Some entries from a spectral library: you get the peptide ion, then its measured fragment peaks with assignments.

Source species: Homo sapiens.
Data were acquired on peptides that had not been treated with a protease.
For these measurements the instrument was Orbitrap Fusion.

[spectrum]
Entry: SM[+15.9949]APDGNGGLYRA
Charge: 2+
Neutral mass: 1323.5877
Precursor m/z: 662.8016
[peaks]
136.0391 Th, 1.54
154.0493 Th, 3.30
173.4846 Th, 3.41
200.0372 Th, 1.19
235.0745 Th, 6.43 b2
306.1116 Th, 3.39 b3
510.2477 Th, 1.39 y10^2
521.9901 Th, 3.44
545.7667 Th, 1.46 y11^2
604.0406 Th, 1.46
618.2788 Th, 1.49 b12^2
636.3450 Th, 1.92 y6
657.1705 Th, 1.03
696.9988 Th, 1.03
736.3738 Th, 1.54
807.4099 Th, 6.35 y8
922.4377 Th, 2.49 y9
1019.4896 Th, 23.14 y10
1090.5276 Th, 9.75 y11
1324.5940 Th, 100.00 precursor
Posterior probability: 0.99